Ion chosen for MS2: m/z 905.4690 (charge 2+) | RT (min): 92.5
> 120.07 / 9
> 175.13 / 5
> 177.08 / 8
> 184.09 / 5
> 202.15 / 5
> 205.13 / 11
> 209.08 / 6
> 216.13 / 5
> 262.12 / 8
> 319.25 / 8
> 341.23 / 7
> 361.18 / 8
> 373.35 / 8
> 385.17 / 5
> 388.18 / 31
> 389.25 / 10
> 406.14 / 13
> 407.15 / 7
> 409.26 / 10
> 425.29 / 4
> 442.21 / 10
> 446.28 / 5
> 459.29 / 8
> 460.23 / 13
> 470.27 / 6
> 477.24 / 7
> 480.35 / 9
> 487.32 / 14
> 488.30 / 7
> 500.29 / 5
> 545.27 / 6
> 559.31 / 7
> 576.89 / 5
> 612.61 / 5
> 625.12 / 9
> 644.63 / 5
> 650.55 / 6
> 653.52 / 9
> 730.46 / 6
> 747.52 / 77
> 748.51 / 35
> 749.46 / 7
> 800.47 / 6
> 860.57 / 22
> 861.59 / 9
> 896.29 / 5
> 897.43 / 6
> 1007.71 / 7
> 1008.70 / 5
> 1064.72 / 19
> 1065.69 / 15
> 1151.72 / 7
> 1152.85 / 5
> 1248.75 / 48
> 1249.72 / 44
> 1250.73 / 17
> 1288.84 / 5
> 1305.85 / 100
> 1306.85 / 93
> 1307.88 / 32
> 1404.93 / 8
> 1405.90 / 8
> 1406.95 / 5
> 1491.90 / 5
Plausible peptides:
* GFNSVGPSGFLPGLAFSR 99%
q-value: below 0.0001; Protein match: Uncharacterized protein (TGME49_274160, S8F5F5); Taxon: Toxoplasma gondii
What each peak is: y13 1305.85, y13 iso1 1306.85, y7 747.52, y12 1248.75, y12 iso1 1249.72, y7 iso1 748.51, b4-H2O 388.18, y8 860.57, y10 1064.72, y10 iso1 1065.69, b5-H2O 487.32, b4 406.14, b2 205.13, y3 409.26, y12²⁺ 625.12, y13²⁺ 653.52, y8 iso1 861.59, F immonium 120.07, y4 480.35, y14 1404.93, b3 319.25, y2 262.12, a2 177.08, y14 iso1 1405.90, y11 1151.72, a5 477.24, y9 1007.71, y7-NH3 730.46, b6-NH3 545.27, y6 650.55, y15 1491.90, y1 175.13, y11 iso1 1152.85, y9 iso1 1008.70, y13-NH3 1288.84

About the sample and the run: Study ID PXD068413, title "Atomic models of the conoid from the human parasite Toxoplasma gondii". Taxon: Toxoplasma gondii. Isolated conoid preparation run on 12% Bis-Tris SDS-PAGE, lanes cut into three sections and pooled, in-gel trypsin digestion; 2 h gradient on C18 CSH nanocolumn, Orbitrap Eclipse OT-IT-HCD. Enzyme: trypsin. Mass spectrometer: Orbitrap Eclipse. The fragment scans are low resolution (about ±0.5 m/z).